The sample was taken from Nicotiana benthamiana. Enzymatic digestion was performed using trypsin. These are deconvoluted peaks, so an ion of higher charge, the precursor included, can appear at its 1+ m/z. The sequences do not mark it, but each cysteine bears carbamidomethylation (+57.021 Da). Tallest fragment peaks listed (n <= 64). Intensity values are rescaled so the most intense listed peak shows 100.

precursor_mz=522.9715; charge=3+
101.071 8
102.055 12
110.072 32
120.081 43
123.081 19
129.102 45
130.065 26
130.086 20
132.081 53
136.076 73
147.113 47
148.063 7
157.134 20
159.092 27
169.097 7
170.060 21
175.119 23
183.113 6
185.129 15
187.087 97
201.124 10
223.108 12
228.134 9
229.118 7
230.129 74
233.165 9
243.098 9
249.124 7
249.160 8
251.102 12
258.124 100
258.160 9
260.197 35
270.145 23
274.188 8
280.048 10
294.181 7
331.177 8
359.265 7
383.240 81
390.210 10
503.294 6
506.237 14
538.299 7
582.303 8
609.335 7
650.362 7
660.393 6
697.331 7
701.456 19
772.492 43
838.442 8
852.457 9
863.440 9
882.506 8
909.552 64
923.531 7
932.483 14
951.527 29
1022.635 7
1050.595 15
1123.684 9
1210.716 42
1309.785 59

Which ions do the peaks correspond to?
[(258.124, "b(2)"), (230.129, "a(2)"), (909.552, "y(8)"), (1309.785, "y(12)"), (147.113, "y(1)"), (129.102, "y(1)-H2O"), (772.492, "y(7)"), (1210.716, "y(11)"), (260.197, "y(2)"), (110.072, "Imm-H"), (159.092, "Imm-W"), (130.086, "y(1)-NH3"), (701.456, "y(6)"), (1123.684, "y(10)"), (101.071, "Imm-Q"), (1022.635, "y(9)"), (359.265, "y(3)")]

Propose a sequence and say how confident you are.
#1 AWVSTLHATQLVLK [0.98]

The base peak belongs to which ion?
m/z 258.124 is identified as b(2), representing the first 2 residues (AW), charge 1+.